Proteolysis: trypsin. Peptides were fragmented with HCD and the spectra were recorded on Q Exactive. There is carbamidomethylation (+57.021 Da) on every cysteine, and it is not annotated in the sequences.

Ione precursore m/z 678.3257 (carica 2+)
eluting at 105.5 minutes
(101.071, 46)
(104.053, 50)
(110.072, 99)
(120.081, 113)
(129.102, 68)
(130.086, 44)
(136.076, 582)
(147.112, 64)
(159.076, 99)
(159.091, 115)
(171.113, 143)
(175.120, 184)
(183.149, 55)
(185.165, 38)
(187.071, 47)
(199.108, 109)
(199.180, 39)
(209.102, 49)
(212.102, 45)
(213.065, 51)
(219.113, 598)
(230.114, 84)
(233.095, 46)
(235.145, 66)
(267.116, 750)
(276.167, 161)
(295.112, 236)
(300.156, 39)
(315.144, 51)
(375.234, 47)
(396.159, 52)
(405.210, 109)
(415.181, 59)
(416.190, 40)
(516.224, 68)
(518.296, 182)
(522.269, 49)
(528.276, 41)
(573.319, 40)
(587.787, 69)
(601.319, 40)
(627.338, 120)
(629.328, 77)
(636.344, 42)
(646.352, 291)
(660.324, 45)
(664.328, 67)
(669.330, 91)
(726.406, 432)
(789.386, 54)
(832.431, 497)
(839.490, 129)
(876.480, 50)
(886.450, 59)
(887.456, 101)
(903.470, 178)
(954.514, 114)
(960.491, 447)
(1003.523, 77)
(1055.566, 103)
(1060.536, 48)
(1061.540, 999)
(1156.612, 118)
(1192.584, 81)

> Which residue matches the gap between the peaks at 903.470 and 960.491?
The residue matching the gap of 57.021 is glycine (G), residue mass 57.021.

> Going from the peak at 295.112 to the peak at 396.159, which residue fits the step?
The spacing of 101.047 matches threonine (T), whose residue mass is 101.048.

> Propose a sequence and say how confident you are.
YMTGAWQLETR (prob. 99%)

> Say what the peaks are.
m/z 101.07: immonium Q
m/z 104.05: immonium M
m/z 136.08: immonium Y
m/z 159.08: TG internal
m/z 159.09: immonium W
m/z 175.12: y1
m/z 212.10: TGA-H2O internal
m/z 230.11: TGA internal
m/z 233.10: MT internal
m/z 267.12: a2
m/z 276.17: y2
m/z 295.11: b2
m/z 315.14: WQ internal
m/z 396.16: b3
m/z 405.21: y3
m/z 518.30: y4
m/z 522.27: y9-H2O^2
m/z 587.79: y10-H2O^2
m/z 629.33: y5-NH3
m/z 646.35: y5
m/z 832.43: y6
m/z 886.45: y7-NH3
m/z 903.47: y7
m/z 960.49: y8
m/z 1061.54: y9
m/z 1192.58: y10

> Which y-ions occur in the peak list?
y1, y2, y3, y4, y5, y6, y7, y8, y9 and y10.

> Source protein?
Dolichyl-phosphate beta-glucosyltransferase (ALG5, A0A8V0XQ90, Gallus gallus), residues 313 to 323.

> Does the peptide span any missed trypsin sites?
It has none.